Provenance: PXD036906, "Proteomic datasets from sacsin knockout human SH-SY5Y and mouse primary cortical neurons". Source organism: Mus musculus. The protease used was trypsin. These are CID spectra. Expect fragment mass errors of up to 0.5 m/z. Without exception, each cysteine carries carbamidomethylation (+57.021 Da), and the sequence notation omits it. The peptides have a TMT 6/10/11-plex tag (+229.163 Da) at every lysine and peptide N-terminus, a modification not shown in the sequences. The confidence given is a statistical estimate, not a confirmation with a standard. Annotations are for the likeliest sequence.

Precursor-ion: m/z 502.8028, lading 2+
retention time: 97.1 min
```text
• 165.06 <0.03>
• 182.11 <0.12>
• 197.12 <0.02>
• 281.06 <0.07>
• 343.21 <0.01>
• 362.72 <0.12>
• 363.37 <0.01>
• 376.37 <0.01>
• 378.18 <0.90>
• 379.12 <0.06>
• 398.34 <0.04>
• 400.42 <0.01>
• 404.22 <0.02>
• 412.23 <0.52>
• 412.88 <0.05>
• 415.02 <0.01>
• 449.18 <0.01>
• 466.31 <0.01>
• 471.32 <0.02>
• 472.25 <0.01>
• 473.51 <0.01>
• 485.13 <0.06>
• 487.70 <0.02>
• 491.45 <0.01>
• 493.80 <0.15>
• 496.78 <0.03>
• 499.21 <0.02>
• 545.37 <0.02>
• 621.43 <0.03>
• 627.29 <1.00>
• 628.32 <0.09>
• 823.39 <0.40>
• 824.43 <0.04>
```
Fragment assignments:
182.11	y1
281.06	y2
378.18	y3
627.29	b5
823.39	b7
165.06	y1-NH3
471.32	a3
493.80	prec-H2O²⁺
379.12	y3+i
628.32	b5+i
824.43	b7+i
Top candidate: IGVGAPVY
Probability correct: 0.99
Next best: none
Modifications: only the fixed ones | Theoretical neutral mass: 1003.5905 Da | Mass error: +0.5 ppm | Species: Mus musculus